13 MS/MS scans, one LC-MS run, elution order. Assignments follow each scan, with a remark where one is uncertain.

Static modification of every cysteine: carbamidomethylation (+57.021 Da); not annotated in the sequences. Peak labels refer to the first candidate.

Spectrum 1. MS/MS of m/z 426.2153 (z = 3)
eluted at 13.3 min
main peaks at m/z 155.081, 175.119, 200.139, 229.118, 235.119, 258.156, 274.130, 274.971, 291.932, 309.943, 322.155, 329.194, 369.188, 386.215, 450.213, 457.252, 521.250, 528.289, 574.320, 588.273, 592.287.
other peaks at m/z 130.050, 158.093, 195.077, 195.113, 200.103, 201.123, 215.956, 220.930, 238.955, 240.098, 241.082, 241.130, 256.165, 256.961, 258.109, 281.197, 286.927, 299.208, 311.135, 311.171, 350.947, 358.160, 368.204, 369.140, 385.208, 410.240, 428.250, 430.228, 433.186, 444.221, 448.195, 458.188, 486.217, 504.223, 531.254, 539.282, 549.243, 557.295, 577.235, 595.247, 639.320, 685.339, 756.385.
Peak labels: y1+ 175.119, y2+ 322.155, y3+ 450.213, y4+ 521.250, y5+ 592.287, b2+ 200.139, b3+ 299.208, b4+ 428.250, b5+ 557.295, b7+ 756.385, y1-NH3+ 158.093, y2-CH4SO+ 258.156, y3-CH4SO+ 386.215, y3-NH3+ 433.186, y4-CH4SO+ 457.252, y4-NH3+ 504.223, y5-CH4SO+ 528.289, b3-H2O+ 281.197, b4-H2O+ 410.240, b5-H2O+ 539.282, int. VEE 358.160, int. EEQA 458.188, int. VEEQ 486.217
Match: AKVEEQAAQM[Oxidation]R
Match probability: 0.99
Other candidates: none close
Error: -0.1 ppm; Neutral mass: 1275.624 Da; Order not fixed by the main ion series: A1-K2
Likely interfering peptide: HPGSSEPGSDGPR (3+), giving b2+ 235.119, y3+ 329.194, y4+ 444.221, y5+ 531.254, y6+ 588.273, b6+ 595.247

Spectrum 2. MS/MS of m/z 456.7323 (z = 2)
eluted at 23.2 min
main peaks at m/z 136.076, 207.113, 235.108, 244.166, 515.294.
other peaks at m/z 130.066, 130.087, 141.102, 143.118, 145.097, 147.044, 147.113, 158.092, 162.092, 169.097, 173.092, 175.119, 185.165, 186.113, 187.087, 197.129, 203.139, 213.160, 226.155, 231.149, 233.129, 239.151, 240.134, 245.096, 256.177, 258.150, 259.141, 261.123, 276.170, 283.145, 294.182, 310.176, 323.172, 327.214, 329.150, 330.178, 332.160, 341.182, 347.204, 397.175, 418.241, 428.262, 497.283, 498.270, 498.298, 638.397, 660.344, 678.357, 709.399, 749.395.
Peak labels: y1+ 175.119, y2+ 276.170, y3+ 347.204, y4+ 418.241, y5+ 515.294, y5++ 258.150, y6+ 678.357, y7+ 749.395, b2+ 235.108, y1-NH3+ 158.092, y2-NH3+ 259.141, y3-NH3+ 330.178, y5-H2O+ 497.283, y5-NH3+ 498.270, y6-H2O+ 660.344, a2+ 207.113, int. PA-CO 141.102, int. AT-CO 145.097, int. PA 169.097, int. AT 173.092, int. YP-CO 233.129, int. PAA 240.134, int. YP 261.123, int. AYP 332.160, int. PAAT 341.182, immonium Y 136.076
Match: YAYPAATR
Match probability: 0.99
Other candidates: none close
Error: -0.1 ppm; Neutral mass: 911.450 Da; Order not fixed by the main ion series: none

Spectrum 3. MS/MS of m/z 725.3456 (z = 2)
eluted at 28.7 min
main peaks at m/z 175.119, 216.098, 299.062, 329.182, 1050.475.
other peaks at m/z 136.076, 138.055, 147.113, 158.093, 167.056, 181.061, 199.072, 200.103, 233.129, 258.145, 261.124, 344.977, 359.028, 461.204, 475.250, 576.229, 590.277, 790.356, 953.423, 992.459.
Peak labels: y1+ 147.113, y4+ 475.250, y5+ 590.277, y7+ 790.356, y8+ 953.423, y9+ 1050.475, b2+ 216.098, b3+ 329.182, y2-H2O+ 258.145, b2-NH3+ 199.072, int. AQ 200.103, int. PY-CO 233.129, int. PY 261.124, int. PYAE 461.204, int. PYAED 576.229, immonium Y 136.076
Match: SQLAPYAEDAQEK
Match probability: 0.99
Other candidates: none close
Error: -1.2 ppm; Neutral mass: 1448.677 Da; Order not fixed by the main ion series: S1-Q2, A7-E8, A10-E12

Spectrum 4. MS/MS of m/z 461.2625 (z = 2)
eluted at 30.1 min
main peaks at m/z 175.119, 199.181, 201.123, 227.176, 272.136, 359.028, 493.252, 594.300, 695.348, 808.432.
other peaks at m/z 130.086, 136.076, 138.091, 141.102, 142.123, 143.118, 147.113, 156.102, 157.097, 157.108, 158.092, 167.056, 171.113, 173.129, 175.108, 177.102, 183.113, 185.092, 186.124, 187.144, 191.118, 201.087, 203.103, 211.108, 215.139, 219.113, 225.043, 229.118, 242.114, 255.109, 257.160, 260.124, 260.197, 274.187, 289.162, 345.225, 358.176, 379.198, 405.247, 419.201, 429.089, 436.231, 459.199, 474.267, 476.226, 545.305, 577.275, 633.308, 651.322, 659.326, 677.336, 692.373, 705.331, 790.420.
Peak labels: y1+ 175.119, y2+ 289.162, y3+ 436.231, y4+ 493.252, y5+ 594.300, y6+ 695.348, y7+ 808.432, b2+ 227.176, y1-H2O+ 157.108, y1-NH3+ 158.092, y2-NH3+ 272.136, y3-NH3+ 419.201, y4-NH3+ 476.226, y5-NH3+ 577.275, y6-H2O+ 677.336, y7-H2O+ 790.420, a2+ 199.181, int. TT-CO 175.108, int. TT-H2O 185.092, int. LT-CO 187.144, int. TT 203.103, int. LT 215.139, int. TTG-H2O 242.114, int. TTG 260.124
Match: ILTTGFNR
Match probability: 0.99
Other candidates: none close
Error: +2.7 ppm; Neutral mass: 920.510 Da; Order not fixed by the main ion series: none

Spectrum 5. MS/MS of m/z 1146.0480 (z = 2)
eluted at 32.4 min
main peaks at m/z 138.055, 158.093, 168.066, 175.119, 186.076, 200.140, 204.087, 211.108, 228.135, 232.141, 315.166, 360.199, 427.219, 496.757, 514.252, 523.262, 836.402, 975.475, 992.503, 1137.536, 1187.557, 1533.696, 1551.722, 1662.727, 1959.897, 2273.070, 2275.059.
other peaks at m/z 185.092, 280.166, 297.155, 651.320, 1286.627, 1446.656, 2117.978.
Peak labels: y1+ 175.119, y2+ 232.141, y3+ 360.199, y4+ 523.262, y5+ 651.320, y7+ 836.402, y8+ 992.503, b2+ 228.135, b3+ 315.166, y1-NH3+ 158.093, y8-NH3+ 975.475, y10-NH3+ 1187.557, y11-NH3+ 1286.627, y12-NH3+ 1446.656, y13-NH3+ 1533.696, y14-NH3+ 1662.727, y17-NH3+ 1959.897, b2-NH3+ 211.108, b3-H2O+ 297.155, a2+ 200.140, parent-NH3++ 1137.536, int. SP 185.092, int. PSLE 427.219, int. PSLES 514.252
Match: NLSPSLESCVPDRGQQYQGR
Match probability: 0.90
Other candidates: none close
Error: +2.4 ppm; Neutral mass: 2290.081 Da; Order not fixed by the main ion series: N1-L2, P4-D12, G14-Q15

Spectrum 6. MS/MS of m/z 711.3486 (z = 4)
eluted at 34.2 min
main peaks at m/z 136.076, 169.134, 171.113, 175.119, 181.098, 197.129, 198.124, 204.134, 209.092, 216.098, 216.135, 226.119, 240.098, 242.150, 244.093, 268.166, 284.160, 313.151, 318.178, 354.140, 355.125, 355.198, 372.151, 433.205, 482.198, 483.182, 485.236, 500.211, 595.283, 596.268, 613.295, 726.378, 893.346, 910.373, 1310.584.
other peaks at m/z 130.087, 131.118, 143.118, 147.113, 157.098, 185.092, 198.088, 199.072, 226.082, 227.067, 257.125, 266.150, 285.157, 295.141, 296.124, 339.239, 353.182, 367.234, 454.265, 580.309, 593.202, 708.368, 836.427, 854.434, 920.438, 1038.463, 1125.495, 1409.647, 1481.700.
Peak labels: y1+ 147.113, y2+ 204.134, y3+ 318.178, y4+ 433.205, y5+ 596.268, y8+ 910.373, y9+ 1038.463, y10+ 1125.495, y12+ 1310.584, y13+ 1409.647, b2+ 244.093, b3+ 372.151, b4+ 500.211, b5+ 613.295, b6+ 726.378, b7+ 854.434, y1-NH3+ 130.087, y8-NH3+ 893.346, b2-H2O+ 226.082, b2-NH3+ 227.067, b3-H2O+ 354.140, b3-NH3+ 355.125, b4-H2O+ 482.198, b4-NH3+ 483.182, b5-H2O+ 595.283, b6-H2O+ 708.368, b7-H2O+ 836.427, a2+ 216.098, int. VA-CO 143.118, int. VG 157.098, int. PV-CO 169.134, int. VA 171.113, int. SP 185.092, int. PV 197.129, int. QP-CO 198.124, int. SK 216.135, int. QP 226.119, int. QI 242.150, int. QQ 257.125, int. SPV-H2O 266.150, int. PVA 268.166, int. SPV 284.160, int. VGQ 285.157, int. PQS-H2O 295.141, int. PQS 313.151, int. SPVA 355.198, int. PVAV 367.234, int. DQQI 485.236, int. PQSPVA 580.309, int. PGCYD 593.202, immonium Y 136.076
Match: QDQQIIQPQSPVAVGQSKPGCYDNGK
Match probability: 0.99
Other candidates: none close
Error: -2.2 ppm; Neutral mass: 2841.365 Da; Order not fixed by the main ion series: Q1-D2, P8-A13, G15-Q16, P19-C21

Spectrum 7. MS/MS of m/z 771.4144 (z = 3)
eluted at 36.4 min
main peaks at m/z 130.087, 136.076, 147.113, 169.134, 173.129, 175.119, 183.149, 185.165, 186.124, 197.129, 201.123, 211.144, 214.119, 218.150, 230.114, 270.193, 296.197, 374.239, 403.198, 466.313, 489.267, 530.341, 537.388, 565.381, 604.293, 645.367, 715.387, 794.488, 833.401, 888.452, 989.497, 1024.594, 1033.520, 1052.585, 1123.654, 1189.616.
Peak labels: y1+ 147.113, y2+ 218.150, y4+ 374.239, y5+ 489.267, y6+ 604.293, y8+ 833.401, y10+ 1033.520, b2+ 270.193, b4+ 466.313, b5+ 565.381, b7+ 794.488, b10+ 1052.585, y1-NH3+ 130.087, y2-NH3+ 201.123, b3-H2O++ 175.119, b19-H2O++ 989.497, a5+ 537.388, a10+ 1024.594, int. PV-CO 169.134, int. IP-CO 183.149, int. NV-CO 186.124, int. PV 197.129, int. IP 211.144, int. NV 214.119, int. TQ 230.114, int. PVV 296.197
Match: RIPVVTQGSNVQSLTQDDGVAK
Match probability: 0.99
Other candidates: none close
Error: +3.5 ppm; Neutral mass: 2311.221 Da; Order not fixed by the main ion series: R1-I2, P3-V4, T6-Q7, G8-N10, V11-Q12, S13-L14, T15-Q16, G19-V20

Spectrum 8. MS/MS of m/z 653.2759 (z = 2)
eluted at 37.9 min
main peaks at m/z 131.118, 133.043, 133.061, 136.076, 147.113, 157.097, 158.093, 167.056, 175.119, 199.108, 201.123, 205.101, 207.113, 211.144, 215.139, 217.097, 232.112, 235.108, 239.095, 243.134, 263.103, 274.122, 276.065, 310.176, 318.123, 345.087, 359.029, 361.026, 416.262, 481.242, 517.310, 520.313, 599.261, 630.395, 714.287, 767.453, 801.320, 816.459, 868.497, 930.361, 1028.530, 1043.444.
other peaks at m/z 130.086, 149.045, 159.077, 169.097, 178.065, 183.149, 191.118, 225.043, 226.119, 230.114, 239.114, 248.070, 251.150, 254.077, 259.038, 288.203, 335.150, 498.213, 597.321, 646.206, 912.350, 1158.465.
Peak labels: y1+ 175.119, y2+ 335.150, y3+ 498.213, y4+ 599.261, y5+ 714.287, y6+ 801.320, y7+ 930.361, y8+ 1043.444, y9+ 1158.465, b2+ 263.103, y1-NH3+ 158.093, y2-NH3+ 318.123, y7-H2O+ 912.350, a2+ 235.108, immonium C(cam) 133.043, immonium Y 136.076
Match: FDLESDTYCR
Match probability: 0.99
Other candidates: none close
Error: +2.2 ppm; Neutral mass: 1304.537 Da; Order not fixed by the main ion series: none

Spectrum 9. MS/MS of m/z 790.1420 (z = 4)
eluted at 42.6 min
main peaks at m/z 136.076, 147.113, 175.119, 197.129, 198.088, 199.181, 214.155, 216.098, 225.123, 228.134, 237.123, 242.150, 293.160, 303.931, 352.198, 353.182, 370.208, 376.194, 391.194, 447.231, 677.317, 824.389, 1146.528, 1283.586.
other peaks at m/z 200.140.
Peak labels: y1+ 175.119, y4+ 376.194, y5+ 447.231, y7+ 677.317, y8+ 824.389, y11+ 1146.528, y12+ 1283.586, b2+ 242.150, b3+ 370.208, b2-NH3+ 225.123, b3-H2O+ 352.198, b3-NH3+ 353.182, a2+ 214.155, int. NT-H2O 198.088, int. LN-CO 200.140, int. NT 216.098, int. LN 228.134, immonium Y 136.076
Match: QLQLQGGSGLNTGSALSYVHANHFTEAGGSR
Match probability: 0.90
Other candidates: none close
Error: +1.6 ppm; Neutral mass: 3156.539 Da; Order not fixed by the main ion series: Q1-L2, L4-V19, A21-H23, T25-E26, G28-S30

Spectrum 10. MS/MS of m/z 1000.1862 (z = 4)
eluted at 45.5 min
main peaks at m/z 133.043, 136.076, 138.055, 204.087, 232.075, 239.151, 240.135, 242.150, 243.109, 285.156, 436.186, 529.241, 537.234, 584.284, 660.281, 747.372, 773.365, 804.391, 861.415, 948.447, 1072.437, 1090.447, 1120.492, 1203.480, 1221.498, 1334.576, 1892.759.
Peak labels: y3+ 436.186, y4+ 537.234, y6+ 747.372, y7+ 804.391, y8+ 861.415, y9+ 948.447, y11+ 1120.492, y18+ 1892.759, b4+ 529.241, b5+ 660.281, b6+ 773.365, b9+ 1090.447, b10+ 1221.498, b11+ 1334.576, b9-H2O+ 1072.437, b10-H2O+ 1203.480, int. CA 232.075, int. LQ 242.150, int. AGN 243.109, int. GNL 285.156, immonium C(cam) 133.043, immonium Y 136.076
Match: LYDHMIDDSMICAGNLQKPGQDSCQGDSGGPLTCEK
Match probability: 0.90
Other candidates: none close
Error: +2.5 ppm; Neutral mass: 3996.716 Da; Order not fixed by the main ion series: L1-H4, D7-S9, C12-K18, P19-Q25, G26-D27, P31-L32, C34-K36

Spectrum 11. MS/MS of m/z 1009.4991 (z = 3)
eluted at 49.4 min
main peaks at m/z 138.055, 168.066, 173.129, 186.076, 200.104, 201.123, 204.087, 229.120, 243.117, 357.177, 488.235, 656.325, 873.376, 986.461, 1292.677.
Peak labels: y4+ 488.235, y6+ 656.325, y8+ 873.376, y9+ 986.461, b11+ 1292.677
Match: [Gln->pyro-Glu]-QVDTVRPPYPRSIAQYWLGCPAPDEK
Match probability: 0.60
Other candidates: none close
Neutral mass: 3025.475 Da

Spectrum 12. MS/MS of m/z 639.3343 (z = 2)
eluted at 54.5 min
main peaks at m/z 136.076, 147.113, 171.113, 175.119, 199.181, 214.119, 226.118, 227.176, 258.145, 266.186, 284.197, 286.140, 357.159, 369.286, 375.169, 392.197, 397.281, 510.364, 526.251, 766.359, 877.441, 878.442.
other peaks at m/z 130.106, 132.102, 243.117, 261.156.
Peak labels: y1+ 147.113, y2+ 261.156, y3+ 392.197, y6+ 766.359, b3+ 286.140, y3-NH3+ 375.169, a3+ 258.145, int. GII 284.197, int. GIIL 397.281
Match: DGIILCTLMNK
Match probability: 0.99
Other candidates: none close
Error: +1.7 ppm; Neutral mass: 1276.654 Da; Order not fixed by the main ion series: D1-I3, C6-L8

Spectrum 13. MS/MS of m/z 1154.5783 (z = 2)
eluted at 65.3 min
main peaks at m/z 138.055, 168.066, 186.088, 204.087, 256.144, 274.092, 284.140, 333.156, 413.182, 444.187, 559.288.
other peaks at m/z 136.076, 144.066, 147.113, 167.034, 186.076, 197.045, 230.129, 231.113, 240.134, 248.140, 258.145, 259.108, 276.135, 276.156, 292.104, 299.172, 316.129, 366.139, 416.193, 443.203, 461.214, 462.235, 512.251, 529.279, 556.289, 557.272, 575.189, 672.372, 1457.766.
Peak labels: y1+ 147.113, y2+ 276.156, y3+ 462.235, y4+ 559.288, y5+ 672.372, b2+ 276.135, b3+ 333.156, b4+ 461.214, y2-H2O+ 258.145, b2-NH3+ 259.108, b3-NH3+ 316.129, b4-H2O+ 443.203, b4-NH3+ 444.187, b5-H2O+ 556.289, b5-NH3+ 557.272, a2+ 248.140, int. GQ 186.088, int. PW-CO 256.144, int. PW 284.140, int. GQI 299.172, int. PWE 413.182, immonium Y 136.076
Match: QFGQILNCNADVYLIPWEK
Match probability: 0.90
Other candidates: none close
Error: +2.7 ppm; Neutral mass: 2307.142 Da; Order not fixed by the main ion series: Q1-F2, I5-L14

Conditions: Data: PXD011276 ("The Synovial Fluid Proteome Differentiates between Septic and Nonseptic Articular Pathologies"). Species sampled: Equus caballus. Synovial fluid treated with hyaluronidase, low-abundance proteins enriched with ProteoMiner beads, on-bead trypsin digestion with RapiGest; nano-LC C18 2 h gradient, Q Exactive HF positive DDA top12 HCD; Progenesis QI label-free quantification. The sample: material: synovial fluid; health: healthy; collection: post mortem, abattoir; extract: ProteoMiner low-abundance protein enrichment, on-bead tryptic digest. Protein cleavage by trypsin.